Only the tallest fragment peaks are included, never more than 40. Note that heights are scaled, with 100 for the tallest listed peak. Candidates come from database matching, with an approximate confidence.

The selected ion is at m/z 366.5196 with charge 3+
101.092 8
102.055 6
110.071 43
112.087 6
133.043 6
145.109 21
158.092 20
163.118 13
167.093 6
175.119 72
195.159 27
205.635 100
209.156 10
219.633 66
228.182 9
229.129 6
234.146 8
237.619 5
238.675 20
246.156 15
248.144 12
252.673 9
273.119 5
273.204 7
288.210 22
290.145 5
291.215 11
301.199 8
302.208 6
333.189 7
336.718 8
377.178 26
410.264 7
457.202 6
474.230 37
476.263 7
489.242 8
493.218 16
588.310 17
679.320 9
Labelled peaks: immonium E at 102.055, immonium H at 110.071, immonium R-NH3 at 112.087, whole tag at 145.109, y(1)-NH3 at 158.092, y(1) at 175.119, b(3)++ at 219.633, y(4)++ at 237.619, b(4)++ at 248.144, y(2)-NH3 at 273.119, a(2) at 273.204, y(2) at 290.145, b(2) at 301.199, y(3) at 377.178, a(3) at 410.264, y(4)-NH3 at 457.202, y(4) at 474.230
Leading candidate: (+144.10)-VGHGEPSDR
Conf.: firm
Modified residues: an iTRAQ 4-plex tag on the N-terminus
Calculated mass: 1096.5383 Da
Precursor mass error: -1.2 ppm
Share of listed intensity explained: 51%
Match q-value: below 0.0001
From protein: Hydroxysteroid dehydrogenase-like protein 2 (Hsdl2, Q2TPA8)
Species: Mus musculus
Observed mass: 1096.537 Da

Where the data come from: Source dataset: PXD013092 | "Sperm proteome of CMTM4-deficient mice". Taxonomy: Mus musculus. Experimental condition: material: sperm; itraq mix: Cmtm4 knockout and wild type. Protease: trypsin. Instrument for these spectra: Q Exactive.